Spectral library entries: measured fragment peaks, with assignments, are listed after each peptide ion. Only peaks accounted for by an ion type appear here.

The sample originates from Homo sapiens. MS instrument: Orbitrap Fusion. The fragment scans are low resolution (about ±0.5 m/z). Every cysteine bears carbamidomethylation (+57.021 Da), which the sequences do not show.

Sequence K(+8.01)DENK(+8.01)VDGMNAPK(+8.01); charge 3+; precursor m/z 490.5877
mass=137.12, height=100.0 = y(1)-H2O
mass=155.02, height=20.4 = y(1)
mass=234.14, height=35.7 = y(2)-H2O or b(2)-H2O
mass=252.18, height=56.2 = y(2)
mass=323.12, height=10.2 = y(3)
mass=381.13, height=9.1 = b(3)
mass=508.33, height=22.2 = b(9)-H2O(2+)
mass=625.27, height=15.6 = y(6)
mass=631.25, height=12.7 = b(5)
mass=740.32, height=28.0 = y(7)
mass=741.36, height=11.2 = y(7) 13C
mass=839.39, height=11.1 = y(8)
Match confidence: 99%

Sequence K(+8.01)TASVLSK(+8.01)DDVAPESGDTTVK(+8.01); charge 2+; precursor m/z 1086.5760
mass=355.14, height=12.9 = y(3)
mass=456.32, height=27.4 = y(4)
mass=467.14, height=14.4 = a(5)
mass=495.28, height=16.7 = b(5)
mass=590.34, height=12.7 = b(6)-H2O
mass=608.30, height=17.9 = b(6)
mass=677.24, height=11.4 = b(7)-H2O
mass=695.29, height=12.8 = b(7)
mass=715.30, height=23.0 = y(7)
mass=831.46, height=15.5 = b(8)
mass=923.42, height=21.0 = y(9)-H2O or y(18)-H2O(2+)
mass=932.51, height=12.8 = y(18)(2+)
mass=941.40, height=100.0 = y(9)
mass=942.34, height=26.6 = y(9) 13C
mass=946.48, height=16.0 = b(9)
mass=1009.59, height=18.6 = b(20)(2+) or y(20)-H2O(2+)
mass=1012.47, height=42.0 = y(10)
mass=1013.41, height=19.2 = y(10) 13C
mass=1043.52, height=13.1 = b(10)-H2O
mass=1061.53, height=27.8 = b(10)
mass=1062.58, height=11.7 = b(10) 13C
mass=1077.76, height=90.9 = prec-H2O(2+)
mass=1111.54, height=30.5 = y(11)
mass=1112.50, height=14.1 = y(11) 13C
mass=1160.56, height=29.7 = b(11)
mass=1161.55, height=13.7 = b(11) 13C
mass=1213.59, height=16.2 = b(12)-H2O
mass=1226.52, height=24.5 = y(12)
mass=1227.46, height=13.1 = y(12) 13C
mass=1231.57, height=62.4 = b(12)
mass=1232.61, height=31.5 = b(12) 13C
mass=1341.53, height=25.3 = y(13)
mass=1342.53, height=19.3 = y(13) 13C
mass=1477.58, height=15.4 = y(14)
mass=1478.65, height=11.9 = y(14) 13C
mass=1564.69, height=28.2 = y(15)
mass=1565.65, height=22.1 = y(15) 13C
mass=1677.65, height=15.5 = y(16)
mass=1678.66, height=16.8 = y(16) 13C
Match confidence: 99%

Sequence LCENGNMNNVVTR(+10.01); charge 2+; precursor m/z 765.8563
mass=185.12, height=33.4 = y(1)
mass=246.09, height=21.3 = a(2)
mass=274.05, height=38.1 = b(2)
mass=286.18, height=38.5 = y(2)
mass=385.29, height=51.3 = y(3)
mass=403.16, height=10.3 = b(3)
mass=484.28, height=20.3 = y(4)
mass=598.32, height=23.9 = y(5)
mass=712.38, height=46.2 = y(6)
mass=713.38, height=12.1 = y(6) 13C
mass=843.40, height=36.5 = y(7)
mass=844.37, height=19.2 = y(7) 13C
mass=957.43, height=26.6 = y(8)
mass=958.39, height=12.0 = y(8) 13C
mass=1014.44, height=66.8 = y(9)
mass=1015.46, height=23.6 = y(9) 13C
mass=1111.46, height=17.2 = y(10)-NH3
mass=1128.46, height=78.1 = y(10)
mass=1129.45, height=35.2 = y(10) 13C
mass=1239.51, height=12.8 = y(11)-H2O
mass=1240.48, height=26.3 = y(11)-NH3
mass=1241.50, height=11.1 = y(11)-NH3 13C
mass=1257.49, height=100.0 = y(11)
mass=1258.48, height=50.5 = y(11) 13C
Match confidence: 99%

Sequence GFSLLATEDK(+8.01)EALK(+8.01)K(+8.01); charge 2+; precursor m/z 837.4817
mass=155.13, height=20.1 = y(1)
mass=177.15, height=24.5 = a(2)
mass=205.06, height=31.4 = b(2)
mass=273.17, height=11.1 = y(2)-H2O
mass=274.12, height=46.9 = b(3)-H2O
mass=291.25, height=19.5 = y(2)
mass=292.17, height=71.2 = b(3)
mass=377.23, height=13.5 = a(4)
mass=387.22, height=43.2 = b(4)-H2O
mass=388.11, height=8.9 = b(4)-H2O 13C
mass=405.21, height=18.9 = b(4)
mass=475.33, height=15.1 = y(4)
mass=490.30, height=14.2 = a(5)
mass=543.41, height=9.8 = y(9)(2+)
mass=578.98, height=11.1 = y(10)(2+)
mass=604.41, height=10.3 = y(5)
mass=635.49, height=17.1 = y(11)(2+)
mass=735.48, height=16.7 = y(13)(2+)
mass=740.49, height=20.7 = y(6)
mass=819.49, height=7.9 = b(8)
mass=828.59, height=15.2 = prec-H2O(2+)
mass=855.48, height=14.0 = y(7)
mass=984.53, height=21.5 = y(8)
mass=985.50, height=10.8 = y(8) 13C
mass=1085.58, height=62.1 = y(9)
mass=1086.60, height=23.0 = y(9) 13C
mass=1138.62, height=14.8 = y(10)-H2O
mass=1156.57, height=100.0 = y(10)
mass=1157.56, height=47.7 = y(10) 13C
mass=1269.64, height=49.5 = y(11)
mass=1382.72, height=7.7 = y(12)
mass=1383.60, height=10.2 = b(13)
Match confidence: 99%

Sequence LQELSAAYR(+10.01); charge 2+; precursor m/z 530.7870
mass=136.04, height=18.5 = Imm-Y
mass=167.02, height=8.4 = y(1)-H2O
mass=185.11, height=31.3 = y(1)
mass=214.08, height=6.3 = a(2)
mass=225.05, height=21.0 = b(2)-NH3
mass=242.11, height=35.2 = b(2)
mass=330.15, height=9.9 = y(2)-H2O
mass=348.16, height=9.3 = y(2)
mass=371.19, height=12.8 = b(3)
mass=419.18, height=10.6 = y(3)
mass=490.22, height=20.4 = y(4)
mass=577.21, height=44.1 = y(5)
mass=578.21, height=11.6 = y(5) 13C
mass=690.29, height=42.9 = y(6)
mass=691.28, height=14.9 = y(6) 13C
mass=801.36, height=13.7 = y(7)-H2O
mass=819.36, height=100.0 = y(7)
mass=820.35, height=45.8 = y(7) 13C
mass=930.40, height=24.1 = y(8)-NH3
mass=931.41, height=12.2 = y(8)-NH3 13C
mass=947.40, height=8.4 = y(8)
Match confidence: 99%